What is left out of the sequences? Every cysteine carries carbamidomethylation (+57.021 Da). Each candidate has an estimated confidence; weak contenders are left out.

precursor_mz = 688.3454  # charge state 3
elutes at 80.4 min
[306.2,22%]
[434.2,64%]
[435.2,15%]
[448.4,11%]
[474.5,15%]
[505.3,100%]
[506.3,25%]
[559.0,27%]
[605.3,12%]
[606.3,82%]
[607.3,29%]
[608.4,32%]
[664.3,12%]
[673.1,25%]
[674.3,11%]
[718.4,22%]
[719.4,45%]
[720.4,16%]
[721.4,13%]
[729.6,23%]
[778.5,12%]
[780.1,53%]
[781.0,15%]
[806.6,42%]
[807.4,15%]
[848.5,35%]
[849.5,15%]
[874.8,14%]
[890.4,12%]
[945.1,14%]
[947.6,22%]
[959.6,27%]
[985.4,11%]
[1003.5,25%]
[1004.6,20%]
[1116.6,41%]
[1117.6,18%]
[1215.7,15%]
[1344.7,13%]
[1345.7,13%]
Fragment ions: 306.2 is y2, 434.2 is y3, 435.2 is y3 M+1, 474.5 is y8^2+, 505.3 is y4, 506.3 is y4 M+1, 559.0 is b10^2+, 605.3 is b5, 606.3 is y5, 607.3 is y5 M+1, 608.4 is b11^2+, 673.1 is b12^2+, 718.4 is b6, 719.4 is y6, 720.4 is y6 M+1, 729.6 is b13^2+, 780.1 is b14^2+, 806.6 is b15-18^2+, 848.5 is y7, 849.5 is y7 M+1, 890.4 is b8, 945.1 is b17^2+, 947.6 is y8, 1003.5 is b9, 1116.6 is b10, 1117.6 is b10 M+1, 1215.7 is b11, 1344.7 is b12, 1345.7 is y12
Sequence: MSEQELGDLIVELTAQMR
How sure: 99%
Molecular formula: C86H147N23O31S2
Monoisotopic mass: 2062.0075 Da
Bonds covered: 12 of 17
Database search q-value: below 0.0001
Protein's organism: Cutibacterium granulosum
Precursor neutral mass: 2062.014 Da

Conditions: Origin (species): Cutibacterium granulosum DSM 20700. The peptides result from digestion with trypsin. The mass spectrometer used was Orbitrap Fusion Lumos, with CID as the fragmentation method. Expect fragment mass errors of up to 0.5 m/z.